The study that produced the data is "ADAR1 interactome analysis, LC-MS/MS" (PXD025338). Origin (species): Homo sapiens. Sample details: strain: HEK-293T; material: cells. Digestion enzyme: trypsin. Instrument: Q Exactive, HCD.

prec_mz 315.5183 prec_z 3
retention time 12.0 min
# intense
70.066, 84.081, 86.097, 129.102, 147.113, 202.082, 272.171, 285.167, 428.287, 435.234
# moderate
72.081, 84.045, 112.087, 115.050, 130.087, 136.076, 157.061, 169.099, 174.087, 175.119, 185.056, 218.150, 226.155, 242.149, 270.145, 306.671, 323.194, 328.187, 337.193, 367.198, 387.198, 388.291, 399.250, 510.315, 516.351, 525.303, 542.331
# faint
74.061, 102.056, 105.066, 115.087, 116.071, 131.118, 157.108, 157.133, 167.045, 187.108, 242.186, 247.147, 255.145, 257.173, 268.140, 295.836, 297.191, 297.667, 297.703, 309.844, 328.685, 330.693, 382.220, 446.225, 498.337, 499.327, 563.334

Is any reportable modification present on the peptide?
None.

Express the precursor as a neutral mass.
Neutral mass: 943.533 Da; formula: (m/z − 1.00728) × 3.

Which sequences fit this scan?
1. RQPKYPR, 99%

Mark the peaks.
70.07 immonium P
84.05 immonium Q-17
84.08 immonium K-17
112.09 immonium R-17
136.08 immonium Y
157.11 y1-18
175.12 y1
247.15 b4-17^2
255.15 y2-17
257.17 a2
268.14 b2-17
272.17 y2
285.17 b2
309.84 parent-17^3
328.19 b5-18^2
330.69 y5^2
337.19 b5^2
382.22 b3
435.23 y3
510.32 b4
563.33 y4

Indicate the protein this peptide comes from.
Large ribosomal subunit protein uL23 (RPL23A, P62750), residues 56 to 62.

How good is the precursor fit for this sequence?
The error is -2.2 ppm, given a calculated m/z of 315.5190.

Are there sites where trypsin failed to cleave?
Total missed: 2 (after R1 and K4).

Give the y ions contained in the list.
y1, y2, y3, y4 and y5.